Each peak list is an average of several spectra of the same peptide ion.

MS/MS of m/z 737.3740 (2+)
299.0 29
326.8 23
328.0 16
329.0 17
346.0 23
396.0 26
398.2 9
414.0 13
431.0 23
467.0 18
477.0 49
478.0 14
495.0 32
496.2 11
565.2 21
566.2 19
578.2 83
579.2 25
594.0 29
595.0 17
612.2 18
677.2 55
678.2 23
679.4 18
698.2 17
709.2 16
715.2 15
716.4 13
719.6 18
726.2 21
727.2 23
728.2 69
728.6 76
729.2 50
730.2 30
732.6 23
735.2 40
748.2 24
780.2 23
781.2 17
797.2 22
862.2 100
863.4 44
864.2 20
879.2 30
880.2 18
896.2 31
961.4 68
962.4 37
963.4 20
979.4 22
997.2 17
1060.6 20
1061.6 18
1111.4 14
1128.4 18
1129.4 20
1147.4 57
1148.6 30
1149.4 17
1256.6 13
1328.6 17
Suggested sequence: YYSVVNAVTMQAK
Assignment confidence: 99%
Modified residues: none
Calculated mass: 1472.7334 Da
Backbone bonds with an ion: 10 of 12
Order not shown by the fragments: A12-K13
Peak identities: 346.0 y3, 477.0 y4, 578.2 y5, 677.2 y6, 748.2 y7, 862.2 y8, 961.4 y9, 1060.6 y10, 1147.4 y11, 326.8 b2, 414.0 b3, 612.2 b5, 726.2 b6, 797.2 b7, 896.2 b8, 997.2 b9, 1128.4 b10, 1256.6 b11, 329.0 y3-17, 1129.4 y11-18, 396.0 b3-18, 495.0 b4-18, 594.0 b5-18, 709.2 b6-17, 780.2 b7-17, 879.2 b8-17, 979.4 b9-18, 1111.4 b10-17, 299.0 a2, 728.6 prec-18(2+), 478.0 y4+i, 579.2 y5+i, 678.2 y6+i, 880.2 b8-17+i, 962.4 y9+i, 1148.6 y11+i

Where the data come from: Source species: Danio rerio. The data were collected using CID fragmentation. Fragment tolerance: 0.5 m/z.